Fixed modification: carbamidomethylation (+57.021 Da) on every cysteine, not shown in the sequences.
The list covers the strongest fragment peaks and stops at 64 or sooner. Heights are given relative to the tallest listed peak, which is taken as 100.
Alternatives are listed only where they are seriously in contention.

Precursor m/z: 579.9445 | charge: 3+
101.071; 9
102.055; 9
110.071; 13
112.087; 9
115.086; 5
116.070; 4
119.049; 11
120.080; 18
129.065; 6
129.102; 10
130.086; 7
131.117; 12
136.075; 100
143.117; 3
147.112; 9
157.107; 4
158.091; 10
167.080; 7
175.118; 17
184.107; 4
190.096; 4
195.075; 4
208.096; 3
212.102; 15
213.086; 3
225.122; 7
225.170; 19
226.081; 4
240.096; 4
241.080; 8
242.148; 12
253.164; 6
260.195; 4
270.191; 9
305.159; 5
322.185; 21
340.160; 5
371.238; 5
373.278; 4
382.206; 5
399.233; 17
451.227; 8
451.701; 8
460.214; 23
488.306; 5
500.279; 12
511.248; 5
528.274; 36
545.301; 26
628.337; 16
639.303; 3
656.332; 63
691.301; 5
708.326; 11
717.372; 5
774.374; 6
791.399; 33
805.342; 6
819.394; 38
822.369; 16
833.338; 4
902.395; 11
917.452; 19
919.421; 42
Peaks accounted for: imm. Q = 101.071 | imm. E = 102.055 | imm. R-NH3 = 112.087 | imm. F = 120.080 | imm. Y = 136.075 | y(1)-H2O = 157.107 | y(1)-NH3 = 158.091 | y(1) = 175.118 | PN-CO internal = 184.107 | PN internal = 212.102 | b(2)-NH3 = 253.164 | b(2) = 270.191 | y(2)-NH3 = 305.159 | y(2) = 322.185 | PNQ internal = 340.160 | a(3) = 371.238 | b(3)-NH3 = 382.206 | b(3) = 399.233 | y(3) = 451.227 | y(7)-NH3++ = 451.701 | y(7)++ = 460.214 | a(4) = 500.279 | b(4)-NH3 = 511.248 | b(4) = 528.274 | a(5) = 628.337 | b(5)-NH3 = 639.303 | b(5) = 656.332 | y(5)-NH3 = 691.301 | y(5) = 708.326 | a(6) = 791.399 | y(6)-NH3 = 805.342 | b(6) = 819.394 | y(6) = 822.369 | y(7)-NH3 = 902.395 | y(7) = 919.421
Plausible peptides:
#1 RLEEQYPNQEEFR: high, 99%
Theoretical neutral mass: 1736.8118 Da
Precursor error: -0.1 ppm
Bonds covered: 10 of 12
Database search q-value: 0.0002
Neutral mass: 1736.812 Da
Residues whose order the peaks leave open: R1-L2, Q9-E10

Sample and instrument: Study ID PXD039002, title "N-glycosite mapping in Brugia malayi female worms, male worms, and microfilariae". Sample: Brugia malayi. Experimental condition: material: microfilariae; time: microfilariae; treatment: PNGase F deglycosylation in 18O water; extract: total tryptic peptides (no enrichment). Peptides were generated by digestion with trypsin. Instrument: Q Exactive (fragmentation by HCD).